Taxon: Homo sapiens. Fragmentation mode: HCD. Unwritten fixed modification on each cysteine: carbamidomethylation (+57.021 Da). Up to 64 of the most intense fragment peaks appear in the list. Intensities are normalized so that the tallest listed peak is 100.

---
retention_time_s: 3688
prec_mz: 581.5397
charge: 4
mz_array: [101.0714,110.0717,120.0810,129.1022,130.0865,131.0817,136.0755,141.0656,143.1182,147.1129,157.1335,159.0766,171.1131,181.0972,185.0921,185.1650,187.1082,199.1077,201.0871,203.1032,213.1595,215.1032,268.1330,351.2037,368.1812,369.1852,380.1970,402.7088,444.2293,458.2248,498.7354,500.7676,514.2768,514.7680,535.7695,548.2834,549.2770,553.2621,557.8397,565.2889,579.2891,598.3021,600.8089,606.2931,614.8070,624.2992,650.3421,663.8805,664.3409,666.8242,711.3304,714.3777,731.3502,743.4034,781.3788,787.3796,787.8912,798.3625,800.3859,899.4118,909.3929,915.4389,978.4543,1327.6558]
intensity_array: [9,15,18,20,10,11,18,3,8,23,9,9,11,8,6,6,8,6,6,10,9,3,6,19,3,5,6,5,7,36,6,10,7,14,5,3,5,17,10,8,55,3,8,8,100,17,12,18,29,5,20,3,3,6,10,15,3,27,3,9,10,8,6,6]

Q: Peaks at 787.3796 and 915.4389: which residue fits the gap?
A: Between the peaks lies a gap of 128.0593, matching glutamine (Q), for which the residue mass is 128.0586.

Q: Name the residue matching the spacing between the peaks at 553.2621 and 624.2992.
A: The distance between the peaks is 71.0371, which fits the residue mass of alanine (A), 71.0371.

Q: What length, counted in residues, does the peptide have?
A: 22 amino acid residues.

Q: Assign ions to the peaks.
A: y1 +K (147.1129) | y3 +GF (351.2037) | y5 +SD (553.2621) | y6 +A (624.2992) | y7 +S (711.3304) | y8 +S (798.3625) | y9 +T (899.4118) | y10²⁺ +P (498.7354) | b2 +AS (159.0766) | b5 +SFR (549.2770) | b7 +TH (787.3796) | b8 +Q (915.4389) | b8²⁺ (458.2248) | b9²⁺ +I (514.7680) | b10²⁺ +E (579.2891) | b11²⁺ +A (614.8070) | b12²⁺ +V (664.3409) | y1-H2O (129.1022) | y1-NH3 (130.0865) | y6-H2O (606.2931) | y10-H2O (978.4543) | b2-H2O (141.0656) | a2 (131.0817) | AV-CO internal (143.1182) | AV internal (171.1131) | PT-H2O internal (181.0972) | PT internal (199.1077) | EA internal (201.0871) | imm Q (101.0714) | imm H (110.0717) | imm F (120.0810)

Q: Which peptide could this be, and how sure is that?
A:
  ASSFRTHQIEAVPTSSASDGFK, 99%